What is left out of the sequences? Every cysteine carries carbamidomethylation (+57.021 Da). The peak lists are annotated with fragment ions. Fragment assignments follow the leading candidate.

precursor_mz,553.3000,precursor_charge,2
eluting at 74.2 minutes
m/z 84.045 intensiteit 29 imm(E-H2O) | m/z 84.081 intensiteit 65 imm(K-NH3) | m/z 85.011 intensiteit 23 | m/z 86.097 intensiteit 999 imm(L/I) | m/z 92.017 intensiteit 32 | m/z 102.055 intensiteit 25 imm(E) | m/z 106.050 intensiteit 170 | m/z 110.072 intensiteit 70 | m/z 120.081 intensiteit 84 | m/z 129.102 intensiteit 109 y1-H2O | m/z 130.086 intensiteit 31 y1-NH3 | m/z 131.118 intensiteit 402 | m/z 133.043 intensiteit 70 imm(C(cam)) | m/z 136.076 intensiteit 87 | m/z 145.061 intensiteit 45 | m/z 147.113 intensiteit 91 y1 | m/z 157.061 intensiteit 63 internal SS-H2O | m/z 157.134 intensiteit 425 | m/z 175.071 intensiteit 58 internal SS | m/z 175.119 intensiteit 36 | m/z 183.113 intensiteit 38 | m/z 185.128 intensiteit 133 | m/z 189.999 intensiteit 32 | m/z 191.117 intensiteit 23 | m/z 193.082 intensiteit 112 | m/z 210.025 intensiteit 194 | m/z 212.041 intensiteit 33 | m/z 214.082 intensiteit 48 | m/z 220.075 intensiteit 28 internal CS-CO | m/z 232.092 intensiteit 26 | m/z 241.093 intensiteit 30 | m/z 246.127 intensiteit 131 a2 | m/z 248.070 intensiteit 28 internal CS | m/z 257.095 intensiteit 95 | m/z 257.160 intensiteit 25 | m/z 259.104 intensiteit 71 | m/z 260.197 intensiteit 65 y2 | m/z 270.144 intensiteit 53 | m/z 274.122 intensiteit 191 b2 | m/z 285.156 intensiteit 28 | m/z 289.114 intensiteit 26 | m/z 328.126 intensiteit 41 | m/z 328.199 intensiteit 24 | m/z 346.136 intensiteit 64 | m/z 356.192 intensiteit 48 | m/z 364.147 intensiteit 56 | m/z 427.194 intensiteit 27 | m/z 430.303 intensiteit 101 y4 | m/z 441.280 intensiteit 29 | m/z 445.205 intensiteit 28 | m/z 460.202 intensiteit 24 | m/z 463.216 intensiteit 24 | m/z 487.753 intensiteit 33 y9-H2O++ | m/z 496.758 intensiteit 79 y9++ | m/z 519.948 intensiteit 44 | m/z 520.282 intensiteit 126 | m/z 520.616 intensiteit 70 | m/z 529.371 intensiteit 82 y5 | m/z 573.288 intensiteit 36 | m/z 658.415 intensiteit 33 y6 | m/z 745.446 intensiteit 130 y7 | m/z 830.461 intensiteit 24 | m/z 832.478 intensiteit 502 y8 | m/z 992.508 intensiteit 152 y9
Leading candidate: LCSSEVGLLK (prob. 99%)
Modifications: only the fixed ones | Molecular formula: C47H84N12O16S | Precursor mass error: +0.5 ppm | Share of listed intensity explained: 51% | Cleavages seen: 8 of 9 | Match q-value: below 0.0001 | Source protein: Transmembrane protein 45A (TMEM45A, Q9NWC5) | Residues: 254-263 | Precursor neutral mass: 1104.585 Da

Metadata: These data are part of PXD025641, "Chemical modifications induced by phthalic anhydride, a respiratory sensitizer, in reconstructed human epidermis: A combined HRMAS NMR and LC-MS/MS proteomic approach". Source organism: Homo sapiens. The sample: material: reconstructed human epidermis. The peptides come from proteins digested with trypsin. Source instrument: Q Exactive HF.